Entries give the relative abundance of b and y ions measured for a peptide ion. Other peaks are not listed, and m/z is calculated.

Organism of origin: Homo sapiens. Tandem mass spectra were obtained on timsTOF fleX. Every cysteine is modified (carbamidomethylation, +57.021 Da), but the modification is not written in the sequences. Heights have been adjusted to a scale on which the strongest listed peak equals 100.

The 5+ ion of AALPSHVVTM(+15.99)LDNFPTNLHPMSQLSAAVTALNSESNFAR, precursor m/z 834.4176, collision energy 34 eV
1512.752 -> 13 "b14"
1450.729 -> 25 "y14"
1430.710 -> 7 "b27²⁺"
1259.615 -> 24 "b23²⁺"
1209.586 -> 28 "y11"
1108.538 -> 28 "y10"
1037.501 -> 46 "y9"
1023.529 -> 15 "b10"
969.493 -> 48 "b18²⁺"
933.471 -> 24 "y18²⁺"
924.417 -> 100 "y8"
876.494 -> 33 "b9"
855.930 -> 46 "b16²⁺"
810.374 -> 59 "y7"
805.406 -> 58 "b15²⁺"
775.446 -> 31 "b8"
756.879 -> 6 "b14²⁺"
723.342 -> 58 "y6"
690.349 -> 35 "y13²⁺"
683.345 -> 63 "b13²⁺"
676.378 -> 32 "b7"
654.831 -> 37 "y12²⁺"
626.324 -> 41 "b12²⁺"
605.297 -> 48 "y11²⁺"
594.299 -> 21 "y5"
568.810 -> 59 "b11²⁺"
519.254 -> 48 "y9²⁺"
512.268 -> 68 "b10²⁺"
393.224 -> 8 "y3"
256.166 -> 76 "b3"

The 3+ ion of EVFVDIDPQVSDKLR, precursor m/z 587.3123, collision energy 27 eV
942.537 -> 24 "y8"
766.409 -> 63 "y13²⁺"
717.425 -> 71 "y6"
692.875 -> 100 "y12²⁺"
643.341 -> 53 "y11²⁺"
529.285 -> 82 "y9²⁺"
471.772 -> 69 "y8²⁺"

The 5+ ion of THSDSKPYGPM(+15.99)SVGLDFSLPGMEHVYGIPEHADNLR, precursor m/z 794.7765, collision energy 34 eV
1383.702 -> 21 "y12"
1225.554 -> 23 "b23²⁺"
1199.068 -> 34 "y21²⁺"
1121.570 -> 29 "y10"
1095.512 -> 100 "b21²⁺"
1068.021 -> 68 "y19²⁺"
1024.505 -> 59 "y18²⁺"
973.437 -> 21 "b9"
967.963 -> 75 "y17²⁺"
961.933 -> 60 "b18²⁺"
951.464 -> 47 "y8"
919.436 -> 68 "y16²⁺"
918.417 -> 53 "b17²⁺"
916.416 -> 55 "b8"
854.411 -> 55 "y7"
844.883 -> 87 "b16²⁺"
787.369 -> 73 "b15²⁺"
760.884 -> 86 "y13²⁺"
730.827 -> 87 "b14²⁺"
725.369 -> 58 "y6"
702.317 -> 87 "b13²⁺"
692.354 -> 46 "y12²⁺"
656.300 -> 54 "b6"
652.782 -> 81 "b12²⁺"
642.820 -> 53 "y11²⁺"
588.310 -> 87 "y5"
517.273 -> 61 "y4"
476.236 -> 93 "y8²⁺"
363.188 -> 55 "y6²⁺"

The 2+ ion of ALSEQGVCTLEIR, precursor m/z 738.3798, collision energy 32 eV
1291.631 -> 44 "y11"
1204.599 -> 14 "y10"
1188.557 -> 64 "b11"
1075.556 -> 45 "y9"
947.498 -> 73 "y8"
946.430 -> 59 "b9"
890.476 -> 83 "y7"
791.408 -> 73 "y6"
685.352 -> 100 "b7"
631.377 -> 39 "y5"
586.283 -> 60 "b6"
529.262 -> 41 "b5"
417.246 -> 70 "y3"
401.203 -> 70 "b4"
288.203 -> 43 "y2"
272.160 -> 59 "b3"

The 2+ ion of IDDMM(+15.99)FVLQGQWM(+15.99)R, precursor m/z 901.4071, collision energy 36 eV
1294.581 -> 73 "b11"
1109.501 -> 80 "b9"
1033.525 -> 100 "y8"
934.456 -> 40 "y7"
868.358 -> 78 "b7"
821.372 -> 36 "y6"
769.290 -> 98 "b6"
693.314 -> 51 "y5"
622.221 -> 78 "b5"

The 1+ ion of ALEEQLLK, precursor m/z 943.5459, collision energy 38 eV
797.440 -> 68 "b7"
759.425 -> 81 "y6"
684.356 -> 100 "b6"
630.382 -> 88 "y5"
571.272 -> 50 "b5"
443.214 -> 83 "b4"

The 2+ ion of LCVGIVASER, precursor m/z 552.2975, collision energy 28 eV
990.504 -> 100 "y9"
830.473 -> 92 "y8"
800.433 -> 12 "b8"
731.405 -> 66 "y7"
713.401 -> 29 "b7"
674.383 -> 39 "y6"
561.299 -> 93 "y5"
543.296 -> 72 "b5"
462.231 -> 62 "y4"
430.212 -> 99 "b4"
373.190 -> 25 "b3"
274.122 -> 89 "b2"

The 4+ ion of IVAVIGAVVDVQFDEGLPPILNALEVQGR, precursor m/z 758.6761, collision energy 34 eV
1306.748 -> 50 "y12"
999.558 -> 46 "y9"
998.529 -> 56 "y18²⁺"
937.572 -> 10 "b10"
886.474 -> 44 "y8"
822.545 -> 56 "b9"
803.452 -> 90 "y15²⁺"
723.476 -> 90 "b8"
701.394 -> 79 "y6"
653.878 -> 91 "y12²⁺"
624.408 -> 13 "b7"
588.310 -> 100 "y5"
553.371 -> 10 "b6"
496.349 -> 28 "b5"

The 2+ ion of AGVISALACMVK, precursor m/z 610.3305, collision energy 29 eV
1091.595 -> 28 "y10"
992.527 -> 50 "y9"
879.443 -> 61 "y8"
843.439 -> 30 "b9"
792.411 -> 73 "y7"
721.374 -> 79 "y6"
612.372 -> 23 "b7"
608.289 -> 28 "y5"
537.252 -> 100 "y4"
428.250 -> 39 "b5"

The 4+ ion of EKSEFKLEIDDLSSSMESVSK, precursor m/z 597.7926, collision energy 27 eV
1334.647 -> 17 "b11"
991.509 -> 29 "b8"
941.424 -> 57 "y9"
920.438 -> 36 "b16²⁺"
862.467 -> 59 "b7"
854.392 -> 73 "y8"
811.401 -> 36 "b14²⁺"
767.885 -> 23 "b13²⁺"
767.360 -> 44 "y7"
749.383 -> 56 "b6"
724.369 -> 97 "b12²⁺"
680.328 -> 59 "y6"
667.827 -> 100 "b11²⁺"
621.288 -> 9 "b5"
610.314 -> 49 "b10²⁺"
585.271 -> 26 "y11²⁺"
552.800 -> 38 "b9²⁺"
549.288 -> 7 "y5"
474.219 -> 26 "b4"
420.245 -> 42 "y4"
384.184 -> 67 "y7²⁺"
311.148 -> 21 "b5²⁺"
234.145 -> 45 "y2"

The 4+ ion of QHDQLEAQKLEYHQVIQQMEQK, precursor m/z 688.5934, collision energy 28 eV
1131.583 -> 49 "y9"
1065.536 -> 100 "y17²⁺"
1001.015 -> 82 "y16²⁺"
924.455 -> 65 "b15²⁺"
904.456 -> 78 "y7"
822.374 -> 71 "b7"
791.372 -> 66 "y6"
742.362 -> 76 "b12²⁺"
716.356 -> 87 "y11²⁺"
663.313 -> 66 "y5"
660.831 -> 59 "b11²⁺"
634.824 -> 100 "y10²⁺"